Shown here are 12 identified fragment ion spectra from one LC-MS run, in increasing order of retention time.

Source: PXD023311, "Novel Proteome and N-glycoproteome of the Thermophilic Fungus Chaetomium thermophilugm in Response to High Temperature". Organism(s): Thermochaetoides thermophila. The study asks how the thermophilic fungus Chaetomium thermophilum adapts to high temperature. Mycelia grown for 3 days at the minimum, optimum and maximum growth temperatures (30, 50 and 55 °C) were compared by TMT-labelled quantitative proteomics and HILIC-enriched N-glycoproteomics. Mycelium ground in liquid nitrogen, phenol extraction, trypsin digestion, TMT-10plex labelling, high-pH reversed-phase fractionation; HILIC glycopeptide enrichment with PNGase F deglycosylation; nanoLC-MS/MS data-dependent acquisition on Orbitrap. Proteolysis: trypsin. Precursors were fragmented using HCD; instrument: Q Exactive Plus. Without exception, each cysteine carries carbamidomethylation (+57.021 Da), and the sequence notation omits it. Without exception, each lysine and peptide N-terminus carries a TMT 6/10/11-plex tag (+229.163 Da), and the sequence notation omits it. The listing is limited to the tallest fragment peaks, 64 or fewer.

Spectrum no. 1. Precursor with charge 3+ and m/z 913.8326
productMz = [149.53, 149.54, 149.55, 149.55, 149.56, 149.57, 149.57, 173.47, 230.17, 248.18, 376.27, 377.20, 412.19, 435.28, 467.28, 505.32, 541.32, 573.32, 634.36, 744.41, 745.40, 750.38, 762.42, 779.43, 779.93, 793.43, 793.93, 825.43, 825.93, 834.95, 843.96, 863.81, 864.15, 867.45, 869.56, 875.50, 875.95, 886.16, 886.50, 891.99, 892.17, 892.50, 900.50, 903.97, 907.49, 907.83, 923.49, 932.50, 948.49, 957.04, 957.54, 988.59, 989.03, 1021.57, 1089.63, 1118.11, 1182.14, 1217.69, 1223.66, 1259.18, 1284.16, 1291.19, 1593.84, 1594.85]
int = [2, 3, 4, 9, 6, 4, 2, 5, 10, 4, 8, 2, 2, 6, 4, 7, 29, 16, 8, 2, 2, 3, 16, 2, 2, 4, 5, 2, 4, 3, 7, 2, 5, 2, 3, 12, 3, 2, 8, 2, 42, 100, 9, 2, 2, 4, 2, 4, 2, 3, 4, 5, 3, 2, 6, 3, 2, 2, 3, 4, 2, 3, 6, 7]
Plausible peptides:
- M[+15.9949]QAKPN[+0.9840]SSTTQTLIQEEK as its M+1 isotope [0.90]
Modified residues: oxidation on M1 and deamidation on N6
Chemical formula: C108[13C]12H203N26[15N]3O40S
Explained intensity: 64%
Backbone bonds with an ion: 11 of 17
Ions assigned: 230.17 [whole tag] | 376.27 [y1] | 377.20 [b1] | 467.28 [b4²⁺] | 505.32 [y2] | 573.32 [b6²⁺] | 634.36 [y3] | 744.41 [y4-H2O] | 745.40 [y4-NH3] | 762.42 [y4] | 825.43 [b11²⁺] | 825.93 [b11²⁺ 13C] | 869.56 [b4-CH4SO] | 875.50 [y5] | 875.95 [b12²⁺] | 892.17 [p-CH4SO³⁺] | 892.50 [p-CH4SO³⁺ 13C] | 907.49 [p-H2O³⁺] | 907.83 [p-NH3³⁺] | 923.49 [b13-H2O²⁺] | 932.50 [b13²⁺] | 988.59 [y6] | 989.03 [b14²⁺] | 1089.63 [y7] | 1217.69 [y8] | 1593.84 [y12] | 1594.85 [y12 13C]

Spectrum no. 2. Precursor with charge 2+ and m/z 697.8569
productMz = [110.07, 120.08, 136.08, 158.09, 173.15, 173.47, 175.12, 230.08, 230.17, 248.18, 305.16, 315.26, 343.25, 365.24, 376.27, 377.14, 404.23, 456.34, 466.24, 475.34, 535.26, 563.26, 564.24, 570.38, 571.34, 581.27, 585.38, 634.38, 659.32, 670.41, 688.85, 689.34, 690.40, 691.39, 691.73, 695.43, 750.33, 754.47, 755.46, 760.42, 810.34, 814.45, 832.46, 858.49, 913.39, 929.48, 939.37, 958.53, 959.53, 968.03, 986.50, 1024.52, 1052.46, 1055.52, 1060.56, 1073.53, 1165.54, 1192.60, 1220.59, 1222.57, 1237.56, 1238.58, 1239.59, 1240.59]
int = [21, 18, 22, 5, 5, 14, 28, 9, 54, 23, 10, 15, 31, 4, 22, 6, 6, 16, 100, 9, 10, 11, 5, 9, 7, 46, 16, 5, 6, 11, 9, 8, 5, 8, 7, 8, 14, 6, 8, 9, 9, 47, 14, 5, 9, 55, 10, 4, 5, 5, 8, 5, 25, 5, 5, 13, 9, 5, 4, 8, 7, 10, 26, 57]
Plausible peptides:
- LLENDN[+0.9840]GSFR [0.99]
Modified residues: deamidation on N6
Chemical formula: C57[13C]4H96N15[15N]O21
Explained intensity: 57%
Backbone bonds with an ion: 8 of 9
Ions assigned: 120.08 [immonium F] | 158.09 [y1-NH3] | 175.12 [y1] | 230.08 [int. ND] | 230.17 [whole tag] | 305.16 [y2-NH3] | 315.26 [a1] | 343.25 [b1] | 456.34 [b2] | 466.24 [y4] | 563.26 [y5-H2O] | 564.24 [y5-NH3] | 581.27 [y5] | 585.38 [b3] | 688.85 [p-H2O²⁺] | 689.34 [p-NH3²⁺] | 810.34 [y7] | 814.45 [b5] | 929.48 [b6] | 939.37 [y8] | 986.50 [b7] | 1052.46 [y9] | 1055.52 [b8-H2O] | 1073.53 [b8] | 1192.60 [a9] | 1220.59 [b9]

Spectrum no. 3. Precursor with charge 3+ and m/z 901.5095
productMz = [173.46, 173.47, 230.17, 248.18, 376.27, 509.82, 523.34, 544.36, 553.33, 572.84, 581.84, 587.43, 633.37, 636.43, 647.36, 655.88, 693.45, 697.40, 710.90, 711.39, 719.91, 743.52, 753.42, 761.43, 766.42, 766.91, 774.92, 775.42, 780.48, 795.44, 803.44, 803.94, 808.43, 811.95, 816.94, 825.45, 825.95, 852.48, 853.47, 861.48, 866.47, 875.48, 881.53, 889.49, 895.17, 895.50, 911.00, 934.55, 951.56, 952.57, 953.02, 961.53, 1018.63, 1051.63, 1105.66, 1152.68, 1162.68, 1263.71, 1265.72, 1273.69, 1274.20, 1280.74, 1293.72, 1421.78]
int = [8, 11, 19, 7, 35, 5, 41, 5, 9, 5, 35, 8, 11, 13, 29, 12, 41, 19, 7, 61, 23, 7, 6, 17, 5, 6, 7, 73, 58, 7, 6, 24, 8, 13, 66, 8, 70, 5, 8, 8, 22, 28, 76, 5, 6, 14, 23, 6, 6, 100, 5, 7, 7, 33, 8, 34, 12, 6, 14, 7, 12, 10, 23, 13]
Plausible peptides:
- KGVSSTSGMQQTVATSGLFK as its M+1 isotope [0.99]
Modified residues: only the fixed ones
Chemical formula: C109[13C]12H204N27[15N]3O36S
Explained intensity: 79%
Backbone bonds with an ion: 16 of 19
Ions assigned: 230.17 [whole tag] | 376.27 [y1] | 509.82 [b6²⁺] | 523.34 [y2] | 553.33 [b7²⁺] | 572.84 [b8-H2O²⁺] | 581.84 [b8²⁺] | 587.43 [b1] | 636.43 [y3] | 647.36 [b9²⁺] | 693.45 [y4] | 711.39 [b10²⁺] | 743.52 [b3] | 766.42 [b11-H2O²⁺] | 766.91 [b11-NH3²⁺] | 775.42 [b11²⁺] | 780.48 [y5] | 816.94 [b12-H2O²⁺] | 825.95 [b12²⁺] | 866.47 [b13-H2O²⁺] | 875.48 [b13²⁺] | 881.53 [y6] | 895.17 [p-H2O³⁺] | 895.50 [p-NH3³⁺] | 911.00 [b14²⁺] | 934.55 [y7-H2O] | 952.57 [y7] | 953.02 [b15-NH3²⁺] | 961.53 [b15²⁺] | 1018.63 [b6] | 1051.63 [y8] | 1105.66 [b7] | 1152.68 [y9] | 1162.68 [b8] | 1263.71 [y10-NH3] | 1280.74 [y10] | 1293.72 [b9] | 1421.78 [b10]

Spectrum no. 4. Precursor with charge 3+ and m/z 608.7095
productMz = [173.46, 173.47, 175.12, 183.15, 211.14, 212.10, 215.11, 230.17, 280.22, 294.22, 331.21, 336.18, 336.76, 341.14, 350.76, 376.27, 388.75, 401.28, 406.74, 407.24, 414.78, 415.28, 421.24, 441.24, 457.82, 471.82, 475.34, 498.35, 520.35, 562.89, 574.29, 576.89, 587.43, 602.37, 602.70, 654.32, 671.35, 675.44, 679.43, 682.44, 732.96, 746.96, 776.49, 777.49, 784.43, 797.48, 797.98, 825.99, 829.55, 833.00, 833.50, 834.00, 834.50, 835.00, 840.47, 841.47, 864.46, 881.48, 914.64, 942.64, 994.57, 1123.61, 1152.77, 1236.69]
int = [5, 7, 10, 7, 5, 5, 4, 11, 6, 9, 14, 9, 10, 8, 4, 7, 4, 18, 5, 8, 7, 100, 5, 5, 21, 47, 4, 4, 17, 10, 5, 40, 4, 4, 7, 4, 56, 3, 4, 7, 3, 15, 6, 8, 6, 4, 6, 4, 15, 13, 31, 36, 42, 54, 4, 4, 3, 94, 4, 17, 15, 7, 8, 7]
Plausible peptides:
- KIEIPLPNEVGR as its M+1 isotope [0.99]
Modified residues: only the fixed ones
Chemical formula: C77[13C]8H145N19[15N]2O22
Explained intensity: 63%
Backbone bonds with an ion: 10 of 11
Ions assigned: 175.12 [y1] | 183.15 [int. IP-CO] | 211.14 [int. IP] | 212.10 [int. PN] | 215.11 [y2-NH3] | 230.17 [whole tag] | 294.22 [b1²⁺] | 331.21 [y3] | 336.18 [y6²⁺] | 341.14 [int. PNE] | 350.76 [b2²⁺] | 415.28 [b3²⁺] | 441.24 [y8²⁺] | 471.82 [b4²⁺] | 520.35 [b5²⁺] | 574.29 [y5] | 576.89 [b6²⁺] | 587.43 [b1] | 602.37 [p-H2O³⁺] | 602.70 [p-NH3³⁺] | 654.32 [y6-NH3] | 671.35 [y6] | 682.44 [b8²⁺] | 746.96 [b9²⁺] | 784.43 [y7] | 829.55 [b3] | 864.46 [y8-NH3] | 881.48 [y8] | 914.64 [a4] | 942.64 [b4] | 994.57 [y9] | 1123.61 [y10] | 1152.77 [b6] | 1236.69 [y11]

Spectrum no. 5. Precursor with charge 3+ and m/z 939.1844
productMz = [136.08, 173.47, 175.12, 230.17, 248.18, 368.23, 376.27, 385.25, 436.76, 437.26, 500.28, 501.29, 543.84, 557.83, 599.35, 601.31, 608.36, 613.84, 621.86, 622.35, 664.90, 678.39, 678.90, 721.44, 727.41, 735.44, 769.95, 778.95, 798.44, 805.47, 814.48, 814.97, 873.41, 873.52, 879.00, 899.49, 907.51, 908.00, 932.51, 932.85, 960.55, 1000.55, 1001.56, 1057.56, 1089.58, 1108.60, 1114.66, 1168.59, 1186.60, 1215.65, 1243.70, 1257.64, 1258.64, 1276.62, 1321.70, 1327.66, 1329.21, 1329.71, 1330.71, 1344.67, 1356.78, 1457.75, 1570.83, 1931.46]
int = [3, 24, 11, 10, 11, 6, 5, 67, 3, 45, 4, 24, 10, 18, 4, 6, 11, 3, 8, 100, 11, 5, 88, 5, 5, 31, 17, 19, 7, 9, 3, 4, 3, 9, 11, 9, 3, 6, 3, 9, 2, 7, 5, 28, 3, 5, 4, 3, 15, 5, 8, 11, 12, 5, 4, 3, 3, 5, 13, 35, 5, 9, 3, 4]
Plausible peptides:
- NKGDQIELISAEGTTAQVDPLR as its M+2 isotope [0.99]
Modified residues: only the fixed ones
Chemical formula: C115[13C]8H207N31[15N]2O41
Explained intensity: 81%
Backbone bonds with an ion: 17 of 21
Ions assigned: 175.12 [y1] | 230.17 [whole tag] | 368.23 [y3-NH3] | 385.25 [y3] | 437.26 [b4²⁺] | 500.28 [y4] | 501.29 [b5²⁺] | 557.83 [b6²⁺] | 599.35 [y5] | 613.84 [b7-NH3²⁺] | 622.35 [b7²⁺] | 678.90 [b8²⁺] | 727.41 [y6] | 735.44 [b9²⁺] | 769.95 [b10-H2O²⁺] | 778.95 [b10²⁺] | 798.44 [y7] | 805.47 [b11-H2O²⁺] | 814.48 [b11²⁺] | 814.97 [b11²⁺ 13C] | 873.52 [b4] | 879.00 [b12²⁺] | 899.49 [y8] | 907.51 [b13²⁺] | 908.00 [b13²⁺ 13C] | 932.51 [p-H2O³⁺] | 932.85 [p-NH3³⁺] | 1000.55 [y9] | 1057.56 [y10] | 1114.66 [b6] | 1168.59 [y11-H2O] | 1186.60 [y11] | 1243.70 [b7] | 1257.64 [y12] | 1258.64 [y12 13C] | 1327.66 [y13-NH3] | 1344.67 [y13] | 1356.78 [b8] | 1457.75 [y14] | 1570.83 [y15]

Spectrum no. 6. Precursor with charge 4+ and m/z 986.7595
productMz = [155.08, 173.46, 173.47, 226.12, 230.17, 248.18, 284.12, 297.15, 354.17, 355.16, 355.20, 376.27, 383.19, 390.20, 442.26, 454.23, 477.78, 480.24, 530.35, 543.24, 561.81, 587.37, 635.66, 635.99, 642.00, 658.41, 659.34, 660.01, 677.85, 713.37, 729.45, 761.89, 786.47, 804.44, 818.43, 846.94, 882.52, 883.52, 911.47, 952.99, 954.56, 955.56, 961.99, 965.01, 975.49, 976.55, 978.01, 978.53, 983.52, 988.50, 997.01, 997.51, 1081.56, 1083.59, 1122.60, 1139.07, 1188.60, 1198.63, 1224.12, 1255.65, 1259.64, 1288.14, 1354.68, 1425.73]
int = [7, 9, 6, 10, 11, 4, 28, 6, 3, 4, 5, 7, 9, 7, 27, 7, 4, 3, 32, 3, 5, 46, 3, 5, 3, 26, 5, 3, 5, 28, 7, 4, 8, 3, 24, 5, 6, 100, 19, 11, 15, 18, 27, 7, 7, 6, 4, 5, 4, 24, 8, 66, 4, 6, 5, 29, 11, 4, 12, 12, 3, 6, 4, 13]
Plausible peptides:
- CPYKDTMAPIGETAPADVAAGLGDEAPGAAGPGK as its M+1 isotope [0.99]
Modified residues: only the fixed ones
Chemical formula: C163[13C]12H279N40[15N]3O55S2
Explained intensity: 88%
Backbone bonds with an ion: 27 of 33
Ions assigned: 155.08 [int. PG] | 226.12 [int. APG] | 230.17 [whole tag] | 284.12 [int. PAD] | 297.15 [int. APGA] | 354.17 [int. PGAAG] | 355.16 [int. APAD] | 376.27 [y1] | 383.19 [int. PADV] | 390.20 [b1] | 442.26 [y8²⁺] | 454.23 [int. PADVA] | 477.78 [y9²⁺] | 530.35 [y3] | 561.81 [b5²⁺] | 587.37 [y4] | 658.41 [y5] | 677.85 [b7²⁺] | 713.37 [b8²⁺] | 729.45 [y6] | 761.89 [b9²⁺] | 786.47 [y7] | 818.43 [b10²⁺] | 846.94 [b11²⁺] | 883.52 [y8] | 911.47 [b12²⁺] | 952.99 [b13-H2O²⁺] | 954.56 [y9] | 955.56 [y9 13C] | 961.99 [b13²⁺] | 988.50 [b14-H2O²⁺] | 997.51 [b14²⁺] | 1081.56 [b16²⁺] | 1083.59 [y10] | 1122.60 [b5] | 1139.07 [b17²⁺] | 1188.60 [b18²⁺] | 1198.63 [y11] | 1224.12 [b19²⁺] | 1255.65 [y12] | 1259.64 [b20²⁺] | 1288.14 [b21²⁺] | 1354.68 [b7] | 1425.73 [b8]

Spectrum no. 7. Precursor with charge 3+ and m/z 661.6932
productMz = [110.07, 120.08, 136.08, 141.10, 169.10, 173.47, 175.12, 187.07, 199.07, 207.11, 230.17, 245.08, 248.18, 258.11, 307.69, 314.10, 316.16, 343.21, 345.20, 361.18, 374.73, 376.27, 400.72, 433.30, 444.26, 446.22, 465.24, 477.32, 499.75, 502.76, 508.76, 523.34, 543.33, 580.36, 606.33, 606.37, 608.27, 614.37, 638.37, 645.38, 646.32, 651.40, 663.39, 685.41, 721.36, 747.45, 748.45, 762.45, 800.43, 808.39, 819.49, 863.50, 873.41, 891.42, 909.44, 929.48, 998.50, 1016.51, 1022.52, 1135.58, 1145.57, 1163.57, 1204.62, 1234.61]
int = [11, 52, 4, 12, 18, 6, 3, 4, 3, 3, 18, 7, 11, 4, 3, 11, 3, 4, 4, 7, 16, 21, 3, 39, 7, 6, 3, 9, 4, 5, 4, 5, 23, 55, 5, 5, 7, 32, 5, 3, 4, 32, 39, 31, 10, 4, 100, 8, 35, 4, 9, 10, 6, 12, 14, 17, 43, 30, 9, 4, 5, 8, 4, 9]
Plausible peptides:
- DVVAADESFAPAFGK as its M+1 isotope [0.99]
Modified residues: only the fixed ones
Chemical formula: C85[13C]8H142N18[15N]2O27
Explained intensity: 72%
Backbone bonds with an ion: 14 of 14
Ions assigned: 120.08 [immonium F] | 141.10 [int. AP-CO] | 169.10 [int. AP] | 187.07 [int. AD] | 230.17 [whole tag] | 245.08 [int. DE] | 258.11 [int. AAD] | 316.16 [int. FAP] | 345.20 [b1] | 374.73 [y5²⁺] | 376.27 [y1] | 433.30 [y2] | 444.26 [b2] | 543.33 [b3] | 580.36 [y3] | 614.37 [b4] | 651.40 [y4] | 685.41 [b5] | 748.45 [y5] | 800.43 [b6] | 819.49 [y6] | 929.48 [b7] | 998.50 [b8-H2O] | 1016.51 [b8] | 1135.58 [a9] | 1145.57 [b9-H2O] | 1163.57 [b9] | 1234.61 [b10]

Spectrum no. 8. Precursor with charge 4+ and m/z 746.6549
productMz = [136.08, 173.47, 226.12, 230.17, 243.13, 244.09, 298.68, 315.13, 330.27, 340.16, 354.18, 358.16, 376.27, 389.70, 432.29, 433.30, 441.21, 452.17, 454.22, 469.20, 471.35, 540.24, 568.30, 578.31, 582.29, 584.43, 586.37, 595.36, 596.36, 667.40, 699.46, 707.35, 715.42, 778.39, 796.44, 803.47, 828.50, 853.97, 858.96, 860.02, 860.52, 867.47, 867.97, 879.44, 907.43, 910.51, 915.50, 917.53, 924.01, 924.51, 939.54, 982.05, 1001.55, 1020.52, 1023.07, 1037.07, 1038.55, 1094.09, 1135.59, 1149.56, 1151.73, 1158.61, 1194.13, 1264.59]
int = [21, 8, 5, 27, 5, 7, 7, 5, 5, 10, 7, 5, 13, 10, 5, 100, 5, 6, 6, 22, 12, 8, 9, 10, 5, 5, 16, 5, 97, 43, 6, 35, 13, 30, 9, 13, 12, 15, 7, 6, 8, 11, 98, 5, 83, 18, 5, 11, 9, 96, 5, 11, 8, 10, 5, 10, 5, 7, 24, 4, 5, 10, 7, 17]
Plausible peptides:
- SFNEAELEDLKLPGANEAYGK as its M+1 isotope [0.99]
Modified residues: only the fixed ones
Chemical formula: C125[13C]12H215N28[15N]3O42
Explained intensity: 86%
Backbone bonds with an ion: 17 of 20
Ions assigned: 136.08 [immonium Y] | 226.12 [int. PGA] | 230.17 [whole tag] | 243.13 [int. EL] | 244.09 [int. NE] | 298.68 [y3²⁺] | 315.13 [int. NEA] | 340.16 [int. PGAN] | 358.16 [int. LED] | 376.27 [y1] | 433.30 [y2] | 469.20 [int. PGANE] | 471.35 [int. LK] | 540.24 [int. PGANEA] | 568.30 [y9²⁺] | 578.31 [b3] | 584.43 [int. LKL] | 586.37 [int. DLK] | 596.36 [y3] | 667.40 [y4] | 699.46 [int. DLKL] | 707.35 [b4] | 715.42 [int. EDLK] | 778.39 [b5] | 796.44 [y5] | 803.47 [y11²⁺] | 858.96 [b11-H2O²⁺] | 867.97 [b11²⁺] | 879.44 [a6] | 907.43 [b6] | 915.50 [b12-H2O²⁺] | 917.53 [y13²⁺] | 924.51 [b12²⁺] | 982.05 [y14²⁺] | 1001.55 [b14²⁺] | 1020.52 [b7] | 1037.07 [b15²⁺] | 1094.09 [b16²⁺] | 1135.59 [y9] | 1149.56 [b8] | 1158.61 [b17²⁺] | 1194.13 [b18²⁺] | 1264.59 [b9]

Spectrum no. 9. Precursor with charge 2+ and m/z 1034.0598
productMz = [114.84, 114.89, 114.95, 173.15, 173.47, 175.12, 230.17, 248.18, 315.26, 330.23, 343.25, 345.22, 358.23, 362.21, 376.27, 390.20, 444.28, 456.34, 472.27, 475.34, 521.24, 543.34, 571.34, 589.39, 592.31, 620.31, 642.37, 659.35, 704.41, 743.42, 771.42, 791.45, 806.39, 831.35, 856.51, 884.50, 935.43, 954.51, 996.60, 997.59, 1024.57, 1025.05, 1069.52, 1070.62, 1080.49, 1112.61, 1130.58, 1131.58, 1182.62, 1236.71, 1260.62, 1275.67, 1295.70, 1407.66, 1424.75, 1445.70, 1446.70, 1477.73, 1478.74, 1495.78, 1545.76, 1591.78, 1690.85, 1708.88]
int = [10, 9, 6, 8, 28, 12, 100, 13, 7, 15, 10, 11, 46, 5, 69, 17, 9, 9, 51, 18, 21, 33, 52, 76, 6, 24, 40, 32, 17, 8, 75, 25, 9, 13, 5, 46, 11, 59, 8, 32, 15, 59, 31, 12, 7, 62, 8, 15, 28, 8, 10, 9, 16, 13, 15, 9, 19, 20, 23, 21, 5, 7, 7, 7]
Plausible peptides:
- QNVAELLDYSN[+0.9840]NVK as its M+1 isotope [0.90]
Modified residues: deamidation on N11
Chemical formula: C85[13C]8H150N20[15N]2O30
Explained intensity: 71%
Backbone bonds with an ion: 13 of 13
Ions assigned: 230.17 [whole tag] | 330.23 [a1] | 358.23 [b1] | 376.27 [y1] | 444.28 [a2] | 472.27 [b2] | 475.34 [y2] | 543.34 [a3] | 571.34 [b3] | 589.39 [y3] | 642.37 [b4] | 704.41 [y4] | 743.42 [a5] | 771.42 [b5] | 791.45 [y5] | 856.51 [a6] | 884.50 [b6] | 954.51 [y6] | 997.59 [b7] | 1025.05 [p-NH3²⁺] | 1112.61 [b8] | 1182.62 [y8] | 1275.67 [b9] | 1295.70 [y9] | 1424.75 [y10] | 1477.73 [b11] | 1478.74 [b11 13C] | 1495.78 [y11] | 1591.78 [b12] | 1690.85 [b13] | 1708.88 [y13]

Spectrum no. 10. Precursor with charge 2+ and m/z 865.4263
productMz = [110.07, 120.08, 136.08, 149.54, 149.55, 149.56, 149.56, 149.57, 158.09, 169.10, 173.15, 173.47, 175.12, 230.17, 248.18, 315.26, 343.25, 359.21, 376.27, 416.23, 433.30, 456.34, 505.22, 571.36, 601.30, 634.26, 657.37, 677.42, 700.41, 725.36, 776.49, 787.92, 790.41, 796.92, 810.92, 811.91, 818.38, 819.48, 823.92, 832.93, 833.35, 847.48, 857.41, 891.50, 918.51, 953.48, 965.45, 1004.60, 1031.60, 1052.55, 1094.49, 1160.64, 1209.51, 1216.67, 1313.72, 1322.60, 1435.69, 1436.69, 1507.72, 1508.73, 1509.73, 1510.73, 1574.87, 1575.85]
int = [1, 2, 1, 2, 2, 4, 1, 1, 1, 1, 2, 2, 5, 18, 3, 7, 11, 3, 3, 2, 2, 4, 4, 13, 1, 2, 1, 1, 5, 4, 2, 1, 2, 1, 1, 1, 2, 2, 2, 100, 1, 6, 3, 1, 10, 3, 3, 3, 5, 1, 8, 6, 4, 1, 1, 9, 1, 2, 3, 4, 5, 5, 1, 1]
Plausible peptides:
- ILDEFAIECSM[+15.9949]R as its M+1 isotope [0.99]
Modified residues: oxidation on M11
Chemical formula: C71[13C]4H122N17[15N]O24S2
Explained intensity: 72%
Backbone bonds with an ion: 9 of 11
Ions assigned: 120.08 [immonium F] | 158.09 [y1-NH3] | 175.12 [y1] | 230.17 [whole tag] | 315.26 [a1] | 343.25 [b1] | 456.34 [b2] | 505.22 [y4-CH4SO] | 571.36 [b3] | 634.26 [y5-CH4SO] | 700.41 [b4] | 818.38 [y7-CH4SO] | 819.48 [a5] | 832.93 [p-CH4SO²⁺] | 847.48 [b5] | 918.51 [b6] | 965.45 [y8-CH4SO] | 1031.60 [b7] | 1094.49 [y9-CH4SO] | 1160.64 [b8] | 1209.51 [y10-CH4SO] | 1322.60 [y11-CH4SO]

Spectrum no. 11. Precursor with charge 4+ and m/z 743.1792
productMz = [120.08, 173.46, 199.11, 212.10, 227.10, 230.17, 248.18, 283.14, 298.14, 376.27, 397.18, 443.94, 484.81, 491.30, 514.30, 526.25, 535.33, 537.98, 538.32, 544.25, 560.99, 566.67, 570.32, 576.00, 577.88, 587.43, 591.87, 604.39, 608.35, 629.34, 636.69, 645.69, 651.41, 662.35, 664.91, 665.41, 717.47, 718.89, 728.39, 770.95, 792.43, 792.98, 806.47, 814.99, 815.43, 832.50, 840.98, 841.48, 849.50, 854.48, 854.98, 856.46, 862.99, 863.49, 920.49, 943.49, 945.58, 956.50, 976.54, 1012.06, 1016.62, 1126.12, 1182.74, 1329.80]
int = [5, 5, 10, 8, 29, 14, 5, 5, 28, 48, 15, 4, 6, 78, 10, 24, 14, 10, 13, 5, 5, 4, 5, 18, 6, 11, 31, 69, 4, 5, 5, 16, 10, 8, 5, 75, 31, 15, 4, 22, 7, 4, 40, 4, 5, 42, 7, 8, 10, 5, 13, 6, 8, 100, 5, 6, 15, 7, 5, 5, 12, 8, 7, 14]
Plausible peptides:
- KPFHTLFPNANPEALDLLDK as its M+2 isotope [0.99]
Modified residues: only the fixed ones
Chemical formula: C130[13C]12H222N29[15N]3O36
Explained intensity: 83%
Backbone bonds with an ion: 16 of 19
Ions assigned: 120.08 [immonium F] | 199.11 [int. PE-CO] | 212.10 [int. PN] | 227.10 [int. PE] | 230.17 [whole tag] | 283.14 [int. PNA] | 298.14 [int. PEA] | 376.27 [y1] | 397.18 [int. PNAN] | 443.94 [b7³⁺] | 484.81 [b4²⁺] | 491.30 [y2] | 514.30 [b9³⁺] | 526.25 [int. PEALD] | 535.33 [b5²⁺] | 537.98 [b10³⁺] | 538.32 [b10³⁺ 13C] | 576.00 [b11³⁺] | 587.43 [b1] | 591.87 [b6²⁺] | 604.39 [y3] | 608.35 [b12³⁺] | 665.41 [b7²⁺] | 717.47 [y4] | 770.95 [b9²⁺] | 806.47 [b10²⁺] | 832.50 [y5] | 854.48 [b11-H2O²⁺] | 854.98 [b11-NH3²⁺] | 863.49 [b11²⁺] | 945.58 [y6] | 976.54 [b13²⁺] | 1012.06 [b14²⁺] | 1016.62 [y7] | 1126.12 [b16²⁺] | 1182.74 [b6] | 1329.80 [b7]

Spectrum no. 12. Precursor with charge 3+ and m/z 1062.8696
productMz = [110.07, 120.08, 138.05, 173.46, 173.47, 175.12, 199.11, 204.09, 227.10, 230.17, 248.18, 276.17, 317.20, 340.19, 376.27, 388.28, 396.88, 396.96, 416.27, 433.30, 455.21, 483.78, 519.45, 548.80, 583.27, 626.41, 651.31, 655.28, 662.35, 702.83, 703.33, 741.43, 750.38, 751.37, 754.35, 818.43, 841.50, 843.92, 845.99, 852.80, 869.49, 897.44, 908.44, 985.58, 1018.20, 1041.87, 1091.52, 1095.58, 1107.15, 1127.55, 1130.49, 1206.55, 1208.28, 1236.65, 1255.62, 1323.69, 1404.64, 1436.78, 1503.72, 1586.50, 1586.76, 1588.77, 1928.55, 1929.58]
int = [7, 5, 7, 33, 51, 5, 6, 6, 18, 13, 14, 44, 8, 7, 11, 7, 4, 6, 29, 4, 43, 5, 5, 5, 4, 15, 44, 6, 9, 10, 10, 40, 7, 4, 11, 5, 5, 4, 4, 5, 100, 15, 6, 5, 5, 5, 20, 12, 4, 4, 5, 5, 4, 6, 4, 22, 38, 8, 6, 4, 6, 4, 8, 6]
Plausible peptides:
- SVPLDQPELDLVM[+15.9949]VPTDGHFVPYDTR as its M+1 isotope [0.99]
Modified residues: oxidation on M13
Chemical formula: C140[13C]4H222N33[15N]O45S
Explained intensity: 68%
Backbone bonds with an ion: 17 of 25
Ions assigned: 110.07 [immonium H] | 120.08 [immonium F] | 175.12 [y1] | 199.11 [int. PT] | 227.10 [int. PE] | 230.17 [whole tag] | 276.17 [y2] | 317.20 [b1] | 340.19 [int. PEL] | 388.28 [a2] | 416.27 [b2] | 455.21 [int. PELD] | 626.41 [b4] | 651.31 [y5] | 655.28 [int. PTDGHF] | 702.83 [y12²⁺] | 703.33 [y12²⁺ 13C] | 741.43 [b5] | 750.38 [y6] | 841.50 [a6] | 869.49 [b6] | 897.44 [y7] | 1091.52 [y9] | 1095.58 [b8] | 1206.55 [y10] | 1323.69 [b10] | 1404.64 [y12] | 1436.78 [b11] | 1503.72 [y13] | 1586.76 [y14-CH4SO]